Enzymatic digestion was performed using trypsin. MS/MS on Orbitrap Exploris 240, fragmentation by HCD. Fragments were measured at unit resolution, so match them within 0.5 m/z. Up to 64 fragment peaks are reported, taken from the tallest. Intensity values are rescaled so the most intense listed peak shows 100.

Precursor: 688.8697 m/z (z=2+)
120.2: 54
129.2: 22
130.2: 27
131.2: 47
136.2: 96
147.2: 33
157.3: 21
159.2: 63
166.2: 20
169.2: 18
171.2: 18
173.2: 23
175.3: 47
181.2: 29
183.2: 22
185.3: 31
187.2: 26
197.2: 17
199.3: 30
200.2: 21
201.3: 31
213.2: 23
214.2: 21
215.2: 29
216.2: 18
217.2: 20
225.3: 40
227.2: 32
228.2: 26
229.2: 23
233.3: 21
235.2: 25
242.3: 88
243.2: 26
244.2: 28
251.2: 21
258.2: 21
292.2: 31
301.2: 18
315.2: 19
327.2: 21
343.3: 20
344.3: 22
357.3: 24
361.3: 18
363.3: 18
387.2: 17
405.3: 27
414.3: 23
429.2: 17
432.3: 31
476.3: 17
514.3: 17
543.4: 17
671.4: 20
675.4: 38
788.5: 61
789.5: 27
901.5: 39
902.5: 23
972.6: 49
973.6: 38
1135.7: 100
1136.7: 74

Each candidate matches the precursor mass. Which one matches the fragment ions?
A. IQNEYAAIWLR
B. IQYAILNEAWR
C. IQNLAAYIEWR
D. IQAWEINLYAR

The answer is IQYAILNEAWR, option B. Compare the matched b and y ions: 3 for A, 11 for B, 4 for C and 3 for D.

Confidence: high
Labelled peaks: imm Y = 136.2; y1-H2O = 157.3; imm W = 159.2; y1 = 175.3; b2-NH3 = 225.3; b2 = 242.3; y2-H2O = 343.3; y2-NH3 = 344.3; y2 = 361.3; b3-H2O = 387.2; b3 = 405.3; y3-H2O = 414.3; y3 = 432.3; b4 = 476.3; y4-H2O = 543.4; y5 = 675.4; y6 = 788.5; y6 iso1 = 789.5; y7 = 901.5; y7 iso1 = 902.5; y8 = 972.6; y8 iso1 = 973.6; y9 = 1135.7; y9 iso1 = 1136.7